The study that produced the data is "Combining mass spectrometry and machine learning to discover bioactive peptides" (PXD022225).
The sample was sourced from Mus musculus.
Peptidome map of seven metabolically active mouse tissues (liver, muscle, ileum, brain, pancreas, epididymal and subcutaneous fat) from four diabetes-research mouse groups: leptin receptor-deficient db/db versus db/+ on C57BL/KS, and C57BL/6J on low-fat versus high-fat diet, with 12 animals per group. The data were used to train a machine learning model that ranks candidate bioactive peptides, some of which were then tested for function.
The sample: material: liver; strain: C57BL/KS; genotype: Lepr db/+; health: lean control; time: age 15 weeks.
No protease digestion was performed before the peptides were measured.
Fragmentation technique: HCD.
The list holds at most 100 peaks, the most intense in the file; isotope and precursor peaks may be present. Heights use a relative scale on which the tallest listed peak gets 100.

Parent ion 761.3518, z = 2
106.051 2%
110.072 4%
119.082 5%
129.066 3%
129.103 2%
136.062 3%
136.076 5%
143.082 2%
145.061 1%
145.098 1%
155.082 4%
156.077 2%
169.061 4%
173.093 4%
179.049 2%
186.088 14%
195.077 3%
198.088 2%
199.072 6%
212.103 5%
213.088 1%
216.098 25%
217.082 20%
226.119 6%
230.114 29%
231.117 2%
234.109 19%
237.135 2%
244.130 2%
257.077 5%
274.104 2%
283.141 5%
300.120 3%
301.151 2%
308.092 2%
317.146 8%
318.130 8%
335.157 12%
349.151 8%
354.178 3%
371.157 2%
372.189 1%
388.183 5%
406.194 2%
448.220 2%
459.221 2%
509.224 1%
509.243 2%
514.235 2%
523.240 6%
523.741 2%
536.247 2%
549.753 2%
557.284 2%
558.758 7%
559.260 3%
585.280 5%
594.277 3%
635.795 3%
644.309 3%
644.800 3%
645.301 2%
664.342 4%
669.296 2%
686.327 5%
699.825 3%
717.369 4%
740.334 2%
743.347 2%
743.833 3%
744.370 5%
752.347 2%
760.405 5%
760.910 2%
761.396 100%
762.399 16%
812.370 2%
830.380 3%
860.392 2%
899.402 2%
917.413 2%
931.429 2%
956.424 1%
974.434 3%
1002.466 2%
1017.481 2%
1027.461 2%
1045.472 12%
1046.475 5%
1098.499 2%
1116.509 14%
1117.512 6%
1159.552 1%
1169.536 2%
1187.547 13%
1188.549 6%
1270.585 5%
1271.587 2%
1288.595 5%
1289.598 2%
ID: GQYVHTGSSGAAATQS
Chance of being right: 0.99
Monoisotopic mass: 1520.6855 Da
Precursor mass error: +2.3 ppm
Matched intensity: 64%
Backbone bonds with an ion: 14 of 15
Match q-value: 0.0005
Precursor neutral mass: 1520.689 Da
Order not fixed by the main ion series: G1-Q2
Assigned peaks:
230.114: internal-TQ
216.098: y2-H2O+
217.082: y2-NH3+
234.109: y2+
1116.509: b12+
186.088: b2+
1187.547: b13+
1045.472: b11+
335.157: y3+
318.130: y3-NH3+
349.151: b3+
317.146: y3-H2O+
558.758: b12++
226.119: internal-AAT-H2O
1188.549: b13+ 13C
1117.512: b12+ 13C
523.240: b11++
283.141: internal-ATQ-H2O
686.327: b6+
585.280: b5+
136.076: Y immonium
212.103: internal-TQ-H2O
1288.595: b14+
388.183: y4-H2O+
1270.585: b14-H2O+
1046.475: b11+ 13C
169.061: b2-NH3+
173.093: internal-AT
155.082: internal-AT-H2O
110.072: H immonium
594.277: b13++
129.066: internal-GA
644.800: b14++
559.260: b12++ 13C
974.434: b10+
635.795: b14-H2O++
830.380: b8+
699.825: b15-H2O++
301.151: internal-ATQ
143.082: internal-AA
669.296: b6-NH3+
523.741: b11++ 13C
743.347: b7+
459.221: y5-H2O+
1271.587: b14-H2O+ 13C
1289.598: b14+ 13C
645.301: b14++ 13C
549.753: b12-H2O++
106.051: y1+
406.194: y4+
917.413: b9+
1017.481: a11+
514.235: b11-H2O++
448.220: b4+
899.402: b9-H2O+
244.130: internal-AAT
1169.536: b13-H2O+
1027.461: b11-H2O+
1098.499: b12-H2O+
557.284: a5+
231.117: internal-TQ 13C
812.370: b8-H2O+
752.347: parent-H2O++
237.135: internal-VH
145.098: internal-AT-CO
956.424: b10-H2O+
1159.552: a13+
145.061: internal-GS
372.189: internal-AATQ